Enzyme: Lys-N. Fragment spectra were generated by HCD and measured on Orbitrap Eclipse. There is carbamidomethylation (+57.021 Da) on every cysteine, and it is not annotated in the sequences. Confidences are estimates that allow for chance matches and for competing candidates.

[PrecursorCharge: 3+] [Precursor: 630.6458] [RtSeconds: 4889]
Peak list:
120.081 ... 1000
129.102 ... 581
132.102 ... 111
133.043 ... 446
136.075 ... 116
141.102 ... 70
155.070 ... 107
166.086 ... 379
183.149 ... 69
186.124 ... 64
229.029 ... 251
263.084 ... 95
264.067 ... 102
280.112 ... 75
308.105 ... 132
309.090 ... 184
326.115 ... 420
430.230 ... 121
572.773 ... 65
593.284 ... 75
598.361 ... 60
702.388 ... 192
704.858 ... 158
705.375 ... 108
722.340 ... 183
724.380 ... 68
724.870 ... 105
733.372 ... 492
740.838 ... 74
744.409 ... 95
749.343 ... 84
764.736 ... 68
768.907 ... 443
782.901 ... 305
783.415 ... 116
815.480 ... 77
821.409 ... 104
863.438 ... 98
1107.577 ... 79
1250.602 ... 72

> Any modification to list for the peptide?
No, there is none to report.

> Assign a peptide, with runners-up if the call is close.
KSVDYEVFGRVQGVCF
Reliability: almost certain

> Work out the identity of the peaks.
166.086  y1
326.115  y2
430.230  b4
593.284  b5
722.340  b6
821.409  b7
704.858  b12++
733.372  b13++
782.901  b14++
308.105  y2-H2O
724.380  b13-H2O++
724.870  b13-NH3++
120.081  F immonium
133.043  C(cam) immonium
136.075  Y immonium

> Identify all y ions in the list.
y1 and y2.

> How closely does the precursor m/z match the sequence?
Computed m/z 630.6453, giving +0.7 ppm error.

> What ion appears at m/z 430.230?
The peak at m/z 430.230 is b4: the first 4 residues (KSVD), charge 1+.

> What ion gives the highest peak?
Ion: F immonium. m/z: 120.081. Corresponds to the immonium ion of phenylalanine.